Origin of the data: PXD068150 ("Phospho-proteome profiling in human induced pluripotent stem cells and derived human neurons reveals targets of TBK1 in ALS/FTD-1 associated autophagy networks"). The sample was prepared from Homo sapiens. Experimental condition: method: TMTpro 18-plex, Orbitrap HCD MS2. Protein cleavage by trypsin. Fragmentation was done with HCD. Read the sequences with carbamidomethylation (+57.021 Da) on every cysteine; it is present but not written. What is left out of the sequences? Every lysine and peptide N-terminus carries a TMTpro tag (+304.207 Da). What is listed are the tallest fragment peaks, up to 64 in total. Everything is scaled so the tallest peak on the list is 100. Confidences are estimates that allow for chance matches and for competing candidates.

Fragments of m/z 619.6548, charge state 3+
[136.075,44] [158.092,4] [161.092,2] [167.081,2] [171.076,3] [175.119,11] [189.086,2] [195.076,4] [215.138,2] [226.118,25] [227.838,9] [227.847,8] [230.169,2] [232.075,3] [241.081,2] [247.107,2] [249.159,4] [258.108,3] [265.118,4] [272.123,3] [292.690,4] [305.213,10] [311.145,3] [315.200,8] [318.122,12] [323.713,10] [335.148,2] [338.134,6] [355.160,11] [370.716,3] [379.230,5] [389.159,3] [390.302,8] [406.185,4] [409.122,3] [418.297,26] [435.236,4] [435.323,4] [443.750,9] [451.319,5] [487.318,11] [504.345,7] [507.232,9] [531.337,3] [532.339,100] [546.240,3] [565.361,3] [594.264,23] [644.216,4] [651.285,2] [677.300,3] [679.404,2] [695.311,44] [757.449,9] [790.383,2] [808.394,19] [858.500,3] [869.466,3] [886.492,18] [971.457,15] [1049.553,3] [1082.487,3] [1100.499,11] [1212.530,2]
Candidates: {"LNPQEYLTSTACR": 0.99}
Theoretical neutral mass: 1855.9423 Da; Precursor mass error: +0.2 ppm
Peak identities: imm(Y) at 136.08, y1-NH3 at 158.09, internal-TS-CO at 161.09, internal-TS-H2O at 171.08, y1 at 175.12, internal-TS at 189.09, internal-LT at 215.14, internal-PQ at 226.12, internal-AC at 232.08, internal-QE at 258.11, tag ion at 305.21, y2-NH3 at 318.12, y2 at 335.15, internal-PQE at 355.16, y3-NH3 at 389.16, a1 at 390.30, y3 at 406.19, b1 at 418.30, a2 at 504.35, y4 at 507.23, b2 at 532.34, y5 at 594.26, y6-H2O at 677.30, y6 at 695.31, b4 at 757.45, y7-H2O at 790.38, y7 at 808.39, a5 at 858.50, b5-NH3 at 869.47, b5 at 886.49, y8 at 971.46, b6 at 1049.55, y9-H2O at 1082.49, y9 at 1100.50